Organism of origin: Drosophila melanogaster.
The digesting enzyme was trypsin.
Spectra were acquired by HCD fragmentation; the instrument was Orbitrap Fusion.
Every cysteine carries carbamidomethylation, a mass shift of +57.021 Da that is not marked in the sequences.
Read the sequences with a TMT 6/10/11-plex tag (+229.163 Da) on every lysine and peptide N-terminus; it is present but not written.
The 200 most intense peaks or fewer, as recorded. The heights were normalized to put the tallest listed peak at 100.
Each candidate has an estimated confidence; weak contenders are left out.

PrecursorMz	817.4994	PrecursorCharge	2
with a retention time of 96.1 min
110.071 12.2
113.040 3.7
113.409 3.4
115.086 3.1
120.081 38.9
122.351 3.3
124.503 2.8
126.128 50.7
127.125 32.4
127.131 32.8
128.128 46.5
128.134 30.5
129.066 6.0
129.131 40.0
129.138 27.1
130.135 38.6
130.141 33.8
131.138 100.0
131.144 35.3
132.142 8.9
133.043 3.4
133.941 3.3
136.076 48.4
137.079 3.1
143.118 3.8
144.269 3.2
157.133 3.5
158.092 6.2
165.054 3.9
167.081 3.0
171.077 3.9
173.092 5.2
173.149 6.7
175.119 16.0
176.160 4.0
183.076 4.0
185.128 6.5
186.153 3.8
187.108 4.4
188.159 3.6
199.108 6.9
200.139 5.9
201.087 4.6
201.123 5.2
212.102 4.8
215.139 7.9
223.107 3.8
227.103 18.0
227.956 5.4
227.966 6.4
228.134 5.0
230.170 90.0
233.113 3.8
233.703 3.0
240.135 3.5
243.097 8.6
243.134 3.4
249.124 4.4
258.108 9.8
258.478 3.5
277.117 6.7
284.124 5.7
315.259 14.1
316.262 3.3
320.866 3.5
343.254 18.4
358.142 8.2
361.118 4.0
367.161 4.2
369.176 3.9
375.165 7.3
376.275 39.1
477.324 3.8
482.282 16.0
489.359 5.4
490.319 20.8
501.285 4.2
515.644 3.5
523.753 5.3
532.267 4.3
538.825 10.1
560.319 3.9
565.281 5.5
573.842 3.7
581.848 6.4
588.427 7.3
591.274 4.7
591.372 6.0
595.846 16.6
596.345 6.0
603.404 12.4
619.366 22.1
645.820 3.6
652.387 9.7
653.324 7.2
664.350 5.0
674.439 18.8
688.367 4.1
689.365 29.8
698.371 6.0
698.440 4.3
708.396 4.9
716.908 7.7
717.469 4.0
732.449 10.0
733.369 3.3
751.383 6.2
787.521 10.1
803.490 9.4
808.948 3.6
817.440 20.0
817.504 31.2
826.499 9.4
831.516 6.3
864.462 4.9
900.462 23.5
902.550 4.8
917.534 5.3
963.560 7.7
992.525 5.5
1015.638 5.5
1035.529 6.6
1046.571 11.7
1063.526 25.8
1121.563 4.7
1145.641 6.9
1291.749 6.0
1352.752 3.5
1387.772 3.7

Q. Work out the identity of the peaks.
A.
y1 376.275
y2 489.359
y3 588.427
y4 717.469
y5 831.516
y6 902.550
y7 1015.638
y9 1291.749
b1 343.254
b2 490.319
b3 619.366
b4 732.449
b5 803.490
b6 917.534
b7 1046.571
b8 1145.641
a1 315.259
a3 591.372
parent++ 817.504
F immonium 120.081
whole tag 230.170
reporter 126.128
reporter 127.125
reporter 127.131
reporter 128.128
reporter 128.134
reporter 129.131
reporter 129.138
reporter 130.135
reporter 130.141
reporter 131.138
reporter 131.144
reporter iso1 132.142
a1 iso1 316.262

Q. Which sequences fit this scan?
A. IFELANEVLK
Estimated confidence: 0.99

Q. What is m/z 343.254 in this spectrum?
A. m/z 343.254 is labelled b1, which refers to the first residue (I), charge 1+.

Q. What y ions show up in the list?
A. y1, y2, y3, y4, y5, y6, y7 and y9.

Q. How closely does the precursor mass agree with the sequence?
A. The calculated m/z equals 817.5001; accordingly, the error equals -0.9 ppm.